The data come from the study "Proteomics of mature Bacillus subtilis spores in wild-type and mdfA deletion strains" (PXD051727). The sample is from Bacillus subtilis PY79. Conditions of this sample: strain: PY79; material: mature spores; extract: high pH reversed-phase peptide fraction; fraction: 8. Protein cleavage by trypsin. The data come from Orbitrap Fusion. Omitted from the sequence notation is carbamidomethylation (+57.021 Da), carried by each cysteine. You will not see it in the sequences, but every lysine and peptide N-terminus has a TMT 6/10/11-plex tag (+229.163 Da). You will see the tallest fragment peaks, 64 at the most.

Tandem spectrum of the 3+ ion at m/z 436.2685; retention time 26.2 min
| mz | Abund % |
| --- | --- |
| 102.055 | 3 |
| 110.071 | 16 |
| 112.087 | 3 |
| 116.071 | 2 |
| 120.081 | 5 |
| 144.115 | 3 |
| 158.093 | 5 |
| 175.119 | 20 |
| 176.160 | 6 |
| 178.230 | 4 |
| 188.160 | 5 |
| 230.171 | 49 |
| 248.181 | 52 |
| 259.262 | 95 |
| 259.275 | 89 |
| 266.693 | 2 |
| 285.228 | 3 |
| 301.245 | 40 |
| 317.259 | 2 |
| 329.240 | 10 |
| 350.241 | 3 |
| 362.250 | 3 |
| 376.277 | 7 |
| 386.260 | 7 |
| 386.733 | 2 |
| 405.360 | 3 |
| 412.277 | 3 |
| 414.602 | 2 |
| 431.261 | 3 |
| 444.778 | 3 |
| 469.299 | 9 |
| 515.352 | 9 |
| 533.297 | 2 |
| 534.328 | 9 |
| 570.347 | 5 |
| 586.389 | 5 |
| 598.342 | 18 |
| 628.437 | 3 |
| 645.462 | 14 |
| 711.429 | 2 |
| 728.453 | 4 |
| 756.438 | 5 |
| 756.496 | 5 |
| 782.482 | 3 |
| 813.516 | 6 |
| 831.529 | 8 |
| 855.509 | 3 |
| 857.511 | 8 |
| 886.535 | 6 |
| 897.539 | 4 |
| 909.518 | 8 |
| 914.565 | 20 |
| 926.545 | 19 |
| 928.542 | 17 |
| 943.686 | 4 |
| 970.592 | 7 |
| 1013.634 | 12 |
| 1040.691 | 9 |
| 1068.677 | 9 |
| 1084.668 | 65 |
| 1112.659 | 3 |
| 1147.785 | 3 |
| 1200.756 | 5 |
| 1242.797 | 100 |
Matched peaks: [(175.119, "y1 +R"), (266.693, "y2++ +K"), (645.462, "y3 +L"), (831.529, "y5 +GE"), (329.240, "b1 +V"), (533.297, "b3 +M[+15.9949]G"), (158.093, "y1-NH3"), (515.352, "y2-NH3"), (628.437, "y3-NH3"), (756.496, "y4-H2O"), (813.516, "y5-H2O"), (914.565, "y6-CH4SO"), (412.277, "b2-CH4SO"), (469.299, "b3-CH4SO"), (598.342, "b4-CH4SO"), (711.429, "b5-CH4SO"), (1068.677, "b6-CH4SO"), (301.245, "a1"), (102.055, "Imm-E"), (112.087, "Imm-R-NH3"), (230.171, "intact tag")]
Peptide call: VM[+15.9949]GELKR (prob. 90%)
Monoisotopic mass: 1305.7844 Da; Error: -0.6 ppm; Explained intensity: 28%; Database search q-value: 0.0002; Taxon: Bacillus subtilis; Neutral mass: 1305.784 Da; Stretches of unproven order: none